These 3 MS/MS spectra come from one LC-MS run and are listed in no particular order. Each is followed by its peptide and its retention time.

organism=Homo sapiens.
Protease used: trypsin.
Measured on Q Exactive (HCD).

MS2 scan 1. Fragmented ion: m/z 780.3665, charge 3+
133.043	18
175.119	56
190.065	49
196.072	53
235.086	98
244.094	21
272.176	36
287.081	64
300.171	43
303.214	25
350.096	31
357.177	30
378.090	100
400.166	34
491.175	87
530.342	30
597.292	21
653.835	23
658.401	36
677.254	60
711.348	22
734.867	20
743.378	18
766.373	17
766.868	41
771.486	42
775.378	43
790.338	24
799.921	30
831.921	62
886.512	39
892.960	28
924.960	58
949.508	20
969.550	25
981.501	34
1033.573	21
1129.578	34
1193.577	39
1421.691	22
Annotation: 175.119 y1 | 303.214 y2 | 530.342 y4 | 658.401 y5 | 771.486 y6 | 886.512 y7 | 1193.577 y9 | 597.292 y9++ | 653.835 y10++ | 1421.691 y11 | 711.348 y11++ | 775.378 y12++ | 831.921 y13++ | 924.960 y14++ | 981.501 y15++ | 378.090 b2 | 491.175 b3 | 677.254 b4 | 790.338 b5 | 969.550 y8-CH4SO | 1129.578 y9-CH4SO | 743.378 y12-CH4SO++ | 766.373 y12-H2O++ | 766.868 y12-NH3++ | 799.921 y13-CH4SO++ | 892.960 y14-CH4SO++ | 949.508 y15-CH4SO++ | 190.065 a1 | 350.096 a2 | 244.094 internal-QD | 272.176 internal-LW-CO | 300.171 internal-LW | 357.177 internal-IQD | 133.043 Imm-C(cam)
Leading candidate: [Carbamidomethyl]-C[Carbamidomethyl]C[Carbamidomethyl]LWIQDLC[Carbamidomethyl]M[Oxidation]DLQNLKR [90%]
RT (min): 58.4

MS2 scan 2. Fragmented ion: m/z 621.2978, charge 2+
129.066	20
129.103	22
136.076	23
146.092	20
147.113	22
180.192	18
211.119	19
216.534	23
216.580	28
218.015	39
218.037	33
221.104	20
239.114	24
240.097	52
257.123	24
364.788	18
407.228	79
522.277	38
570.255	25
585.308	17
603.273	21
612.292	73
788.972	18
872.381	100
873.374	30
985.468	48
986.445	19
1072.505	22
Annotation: 147.113 y1 | 407.228 y3 | 570.255 y4 | 872.381 y8 | 985.468 y9 | 257.123 b2 | 129.103 y1-H2O | 239.114 b2-H2O | 240.097 b2-NH3 | 612.292 prec-H2O++ | 136.076 Imm-Y
Leading candidate: QQIGSSAM[Dioxidation]PYK [90%]
RT (min): 21.7

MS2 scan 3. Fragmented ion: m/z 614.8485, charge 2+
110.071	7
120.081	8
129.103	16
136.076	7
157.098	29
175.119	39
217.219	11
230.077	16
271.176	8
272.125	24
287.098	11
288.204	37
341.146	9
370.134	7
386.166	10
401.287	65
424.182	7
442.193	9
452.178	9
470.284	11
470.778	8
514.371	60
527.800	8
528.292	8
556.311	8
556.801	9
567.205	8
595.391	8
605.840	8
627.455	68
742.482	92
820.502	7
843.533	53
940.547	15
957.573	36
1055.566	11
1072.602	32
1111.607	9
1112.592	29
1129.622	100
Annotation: 175.119 y1 | 288.204 y2 | 401.287 y3 | 514.371 y4 | 627.455 y5 | 742.482 y6 | 843.533 y7 | 957.573 y8 | 1072.602 y9 | 1129.622 y10 | 157.098 b2 | 272.125 b3 | 386.166 b4 | 271.176 y2-NH3 | 940.547 y8-NH3 | 470.284 y8-H2O++ | 470.778 y8-NH3++ | 1055.566 y9-NH3 | 527.800 y9-H2O++ | 528.292 y9-NH3++ | 1111.607 y10-H2O | 1112.592 y10-NH3 | 556.311 y10-H2O++ | 556.801 y10-NH3++ | 129.103 a2 | 605.840 prec-H2O++ | 230.077 internal-DN | 287.098 internal-GDN
Leading candidate: VGDNTDLIILR [99%]
RT (min): 53.6